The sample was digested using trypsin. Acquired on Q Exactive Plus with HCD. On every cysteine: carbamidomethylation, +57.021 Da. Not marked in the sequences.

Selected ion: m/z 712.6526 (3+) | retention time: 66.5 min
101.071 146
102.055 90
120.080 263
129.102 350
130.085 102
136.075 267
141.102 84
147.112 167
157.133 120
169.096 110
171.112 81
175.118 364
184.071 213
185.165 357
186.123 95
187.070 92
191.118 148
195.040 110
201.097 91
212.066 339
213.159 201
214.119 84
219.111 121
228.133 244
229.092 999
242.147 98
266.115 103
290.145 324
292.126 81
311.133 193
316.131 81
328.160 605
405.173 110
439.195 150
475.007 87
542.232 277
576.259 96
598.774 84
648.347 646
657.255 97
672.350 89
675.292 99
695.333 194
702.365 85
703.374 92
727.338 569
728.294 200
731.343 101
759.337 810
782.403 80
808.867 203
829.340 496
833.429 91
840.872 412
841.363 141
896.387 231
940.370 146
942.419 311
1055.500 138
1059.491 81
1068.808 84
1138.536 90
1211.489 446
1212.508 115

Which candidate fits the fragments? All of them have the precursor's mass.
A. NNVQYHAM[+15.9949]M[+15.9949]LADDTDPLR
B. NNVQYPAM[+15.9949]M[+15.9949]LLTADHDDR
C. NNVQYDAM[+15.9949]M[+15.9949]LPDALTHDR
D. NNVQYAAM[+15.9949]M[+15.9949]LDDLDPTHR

B = NNVQYPAM[+15.9949]M[+15.9949]LLTADHDDR. Number of matched b and y ions: 5 for A, 14 for B, 7 for C and 5 for D.

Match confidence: 0.99
Fragment annotation:
ion	m/z
b2+	229.092
y13++	759.337
b3+	328.160
y13-CH4SO++	727.338
y7+	829.340
y14++	840.872
y1+	175.118
b2-NH3+	212.066
y2+	290.145
y8+	942.419
y4+	542.232
immonium Y	136.075
internal-VQ	228.133
y15-NH3++	896.387
y14-CH4SO++	808.867
y6+	728.294
b3-NH3+	311.133
b4-NH3+	439.195
immonium Q	101.071
y9+	1055.500
y3+	405.173
internal-PA	169.096
y11++	675.292
y5+	657.255
internal-NV-CO	186.123
internal-AD	187.070
a2+	201.097
internal-NV	214.119
internal-PA-CO	141.102
internal-QY	292.126
internal-PAM[+15.9949]	316.131